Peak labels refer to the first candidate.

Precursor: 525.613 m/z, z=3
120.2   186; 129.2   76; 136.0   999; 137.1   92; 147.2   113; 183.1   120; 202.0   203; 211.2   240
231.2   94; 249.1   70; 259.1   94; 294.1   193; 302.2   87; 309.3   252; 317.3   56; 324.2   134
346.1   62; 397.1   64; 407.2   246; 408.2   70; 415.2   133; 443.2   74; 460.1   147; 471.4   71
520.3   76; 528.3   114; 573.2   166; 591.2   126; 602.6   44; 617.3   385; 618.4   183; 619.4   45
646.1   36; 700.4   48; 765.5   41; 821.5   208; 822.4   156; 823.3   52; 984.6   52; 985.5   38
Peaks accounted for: 120.2 [immonium F] | 136.0 [immonium Y] | 147.2 [y(1)] | 249.1 [a(2)] | 259.1 [b(2)-H2O] | 294.1 [y(2)] | 309.3 [y(5) 2+] | 346.1 [b(3)-H2O] | 397.1 [b(7)-H2O 2+] | 407.2 [y(3)] | 408.2 [y(3) 13C] | 460.1 [b(4)-H2O] | 520.3 [y(4)] | 528.3 [b(9) 2+] | 573.2 [b(5)-H2O] | 591.2 [b(5)] | 617.3 [y(5)] | 618.4 [y(5) 13C] | 821.5 [y(7)] | 984.6 [y(8)] | 985.5 [y(8) 13C]
Possible peptides:
- EFSNIYGFPIIFK, secure, 99%
Molecular formula: C79H111N15O19; Intensity explained: 68%; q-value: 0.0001; Protein: Pyruvate carboxylase (LOC108715122, A0A1L8GCZ4); Position in protein: 182-194; Species: Xenopus laevis

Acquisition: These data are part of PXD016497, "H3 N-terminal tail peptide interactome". Sample species: Xenopus laevis. Experimental condition: material: egg extract; extract: biotinylated H3.3 N-terminal tail peptide pull-down, streptavidin beads. Proteins were proteolysed with trypsin. Fragmentation was carried out by HCD, with Orbitrap Fusion as the instrument. Fragment m/z values are accurate only to about 0.5.